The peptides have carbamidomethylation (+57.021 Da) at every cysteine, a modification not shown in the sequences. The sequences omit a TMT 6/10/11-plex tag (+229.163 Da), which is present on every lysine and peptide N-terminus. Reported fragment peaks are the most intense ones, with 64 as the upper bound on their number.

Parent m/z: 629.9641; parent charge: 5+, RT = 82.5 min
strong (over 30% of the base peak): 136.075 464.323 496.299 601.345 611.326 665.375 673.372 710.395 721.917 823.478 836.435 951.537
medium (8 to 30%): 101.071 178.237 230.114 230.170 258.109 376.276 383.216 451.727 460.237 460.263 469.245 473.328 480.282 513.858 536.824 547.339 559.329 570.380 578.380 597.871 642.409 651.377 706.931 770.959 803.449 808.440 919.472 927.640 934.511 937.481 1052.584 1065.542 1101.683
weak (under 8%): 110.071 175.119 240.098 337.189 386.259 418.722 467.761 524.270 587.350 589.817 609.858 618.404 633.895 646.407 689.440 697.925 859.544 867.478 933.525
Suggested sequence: KNEELEQLYQEQEVPKPK, 99%
Mods: only the fixed ones
Formula: C130[13C]16H237N29[15N]4O42
Matched intensity: 42%
Cleavages seen: 13 of 17
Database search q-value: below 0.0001
Taxon: Felis catus
Ions assigned:
* 101.071 = immonium Q
* 136.075 = immonium Y
* 230.170 = intact tag
* 376.276 = y1
* 464.323 = y4 2+
* 473.328 = y2
* 480.282 = b4 2+
* 513.858 = y5 2+
* 536.824 = b5 2+
* 578.380 = y6 2+
* 601.345 = b6 2+
* 633.895 = y7-NH3 2+
* 642.409 = y7 2+
* 665.375 = b7 2+
* 697.925 = y8-H2O 2+
* 706.931 = y8 2+
* 721.917 = b8 2+
* 770.959 = y9 2+
* 803.449 = b9 2+
* 867.478 = b10 2+
* 927.640 = y4
Apparently also in the isolation window: TEVNYTQLVDLHAR/3 at m/z 630.01, with y1 175.119, y3 383.216, b2 460.263, y4 496.299, b3 559.329, y5 611.326, b4 673.372, y6 710.395, y7 823.478, b5 836.435, b6 937.481, y8 951.537, y9 1052.584, b7 1065.542

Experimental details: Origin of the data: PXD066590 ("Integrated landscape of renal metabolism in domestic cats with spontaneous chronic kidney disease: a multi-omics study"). Taxonomy: Felis catus. Conditions of this sample: material: kidney medulla. Proteins were subjected to digestion with trypsin. Measured on Orbitrap Fusion Lumos.